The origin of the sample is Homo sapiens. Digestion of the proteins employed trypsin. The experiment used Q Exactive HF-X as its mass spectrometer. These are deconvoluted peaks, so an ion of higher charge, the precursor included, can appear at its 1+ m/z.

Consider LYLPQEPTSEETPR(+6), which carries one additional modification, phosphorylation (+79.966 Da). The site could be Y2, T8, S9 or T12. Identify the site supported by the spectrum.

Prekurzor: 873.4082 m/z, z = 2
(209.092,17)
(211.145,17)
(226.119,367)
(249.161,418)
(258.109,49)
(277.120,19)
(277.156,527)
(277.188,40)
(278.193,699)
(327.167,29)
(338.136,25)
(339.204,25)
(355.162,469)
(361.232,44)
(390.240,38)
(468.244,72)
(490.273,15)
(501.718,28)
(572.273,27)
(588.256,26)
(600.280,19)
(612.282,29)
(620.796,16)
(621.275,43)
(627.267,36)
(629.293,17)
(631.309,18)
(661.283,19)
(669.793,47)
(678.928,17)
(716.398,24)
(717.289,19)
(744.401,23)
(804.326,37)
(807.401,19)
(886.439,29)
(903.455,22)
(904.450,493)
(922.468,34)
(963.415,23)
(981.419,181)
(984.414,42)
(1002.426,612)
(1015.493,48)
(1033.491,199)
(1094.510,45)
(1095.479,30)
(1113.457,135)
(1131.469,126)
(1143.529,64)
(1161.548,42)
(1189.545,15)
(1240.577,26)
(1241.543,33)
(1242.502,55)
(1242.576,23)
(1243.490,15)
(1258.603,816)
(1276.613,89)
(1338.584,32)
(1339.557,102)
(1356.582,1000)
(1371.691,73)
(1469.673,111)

The peptide is LYLPQEPTSEET(ph)PR(+6), with the modification on T12. Agreement with y4 at 588.256 and y5 at 717.289 is found for T12 but not for S9. Evidence: y4 at 588.256, y5 at 717.289 and y6 at 804.326. Fits T12. Does not fit T8. Checked against b2 at 277.156, y8 at 1002.426 and y11 at 1356.582: T12 fits, no fit for Y2.

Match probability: 0.99
Assignments: internal LP = 211.15, internal PQ = 226.12, a2 = 249.16, internal QE = 258.11, b2 = 277.16, y2 = 278.19, internal LPQ = 339.20, internal PQE = 355.16, y3-98 = 361.23, b3 = 390.24, internal LPQE = 468.24, y4-98 = 490.27, y8(2+) = 501.72, y4 = 588.26, y11-18(2+) = 669.79, a6 = 716.40, y5 = 717.29, b6 = 744.40, y6 = 804.33, y7-98 = 807.40, y8-98 = 904.45, y8-18 = 984.41, y8 = 1002.43, y9-98 = 1033.49, y9-18 = 1113.46, y9 = 1131.47, y10-98 = 1161.55, y10-17 = 1242.50, y11-98 = 1258.60, y11-18 = 1338.58, y11-17 = 1339.56, y11 = 1356.58, y12-98 = 1371.69, y12 = 1469.67